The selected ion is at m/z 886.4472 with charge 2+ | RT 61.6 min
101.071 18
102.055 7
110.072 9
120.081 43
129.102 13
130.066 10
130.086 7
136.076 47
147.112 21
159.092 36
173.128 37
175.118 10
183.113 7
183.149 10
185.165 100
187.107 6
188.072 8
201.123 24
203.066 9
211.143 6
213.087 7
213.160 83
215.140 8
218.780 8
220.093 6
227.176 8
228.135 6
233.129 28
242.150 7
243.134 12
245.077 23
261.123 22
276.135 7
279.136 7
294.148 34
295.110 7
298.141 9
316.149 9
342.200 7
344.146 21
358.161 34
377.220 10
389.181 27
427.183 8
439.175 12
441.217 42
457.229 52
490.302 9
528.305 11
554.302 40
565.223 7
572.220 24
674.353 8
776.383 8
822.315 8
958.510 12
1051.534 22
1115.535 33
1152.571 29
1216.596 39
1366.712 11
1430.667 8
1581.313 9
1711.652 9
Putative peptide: VLEDVTGEEFVLFM(+15.99)K
How sure: 99%
PTMs: oxidation on M14
Molecular formula: C81H126N16O26S
Calculated mass: 1770.8750 Da
Precursor mass error: +2.7 ppm
Intensity explained: 61%
Cleavages seen: 9 of 14
Residues whose order the peaks leave open: V1-L2, G7-V11
Fragment ions: a2 (185.165), b2 (213.160), b4 (457.229), F immonium (120.081), y3 (441.217), y4 (554.302), y10 (1216.596), VT-CO internal (173.128), LED internal (358.161), y2 (294.148), y9 (1115.535), VT internal (201.123), ED internal (245.077), y1 (147.112), EDV internal (344.146), y1-H2O (129.102), LE internal (243.134), y3-CH4SO (377.220), DVT-H2O internal (298.141), y4-CH4SO (490.302), DVT internal (316.149), y12 (1430.667), LE-CO internal (215.140), y1-NH3 (130.086), E immonium (102.055), VT-H2O internal (183.113), FM(+15.99) internal (295.110), b3 (342.200), y2-H2O (276.135)

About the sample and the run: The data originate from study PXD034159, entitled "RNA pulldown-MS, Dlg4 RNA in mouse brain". Organism of origin: Mus musculus. Conditions of this sample: material: brain lysate; extract: RNA pulldown eluate (biotin elution). The enzyme used for digestion was trypsin. The peptides were measured on Q Exactive HF.